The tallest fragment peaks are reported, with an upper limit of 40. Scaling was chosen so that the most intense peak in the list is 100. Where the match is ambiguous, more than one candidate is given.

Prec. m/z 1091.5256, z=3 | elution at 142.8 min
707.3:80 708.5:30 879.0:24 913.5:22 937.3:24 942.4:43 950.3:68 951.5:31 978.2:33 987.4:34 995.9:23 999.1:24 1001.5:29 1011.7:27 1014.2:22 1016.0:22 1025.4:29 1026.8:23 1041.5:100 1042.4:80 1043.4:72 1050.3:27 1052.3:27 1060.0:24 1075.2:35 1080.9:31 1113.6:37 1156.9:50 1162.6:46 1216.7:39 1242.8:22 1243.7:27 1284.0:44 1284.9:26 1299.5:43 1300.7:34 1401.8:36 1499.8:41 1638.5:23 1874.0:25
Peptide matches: {"(+229.16)-VVVSNTLVDSPC(+57.02)C(+57.02)LVTGEYGWSANMER": 0.90}
Mods: a TMT 6/10/11-plex tag on the N-terminus, carbamidomethylation on C12 and carbamidomethylation on C13; Calculated mass: 3271.5515 Da; Error: +1.1 ppm; Bond coverage: 11 of 26; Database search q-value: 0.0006; Observed mass: 3271.555 Da
Fragment ions: b8+ 1041.5 | y6+ 707.3 | b8+ 13C 1042.4 | y8+ 950.3 | b9+ 1156.9 | b19++ 1162.6 | b21++ 1284.0 | b7+ 942.4 | y11+ 1299.5 | y13+ 1499.8 | y9+ 1113.6 | b16++ 987.4 | y11+ 13C 1300.7 | b18++ 1080.9 | y8+ 13C 951.5 | y18-H2O++ or y18-NH3++ 1050.3 | b10+ 1243.7 | b15++ 937.3 | y10+ 1242.8

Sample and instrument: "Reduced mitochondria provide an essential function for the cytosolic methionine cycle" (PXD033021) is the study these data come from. The analysed material came from Paratrimastix pyriformis. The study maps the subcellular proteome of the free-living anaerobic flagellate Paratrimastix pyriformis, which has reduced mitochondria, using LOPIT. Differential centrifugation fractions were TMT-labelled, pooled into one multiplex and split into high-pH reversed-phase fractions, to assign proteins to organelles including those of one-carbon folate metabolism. Sample details: material: cells; tmt channels: differential centrifugation subcellular fractions (LOPIT). The proteins had been digested by trypsin. Instrument: Orbitrap Fusion (fragmentation by CID). Fragment masses are of low resolution, good to about 0.5 m/z.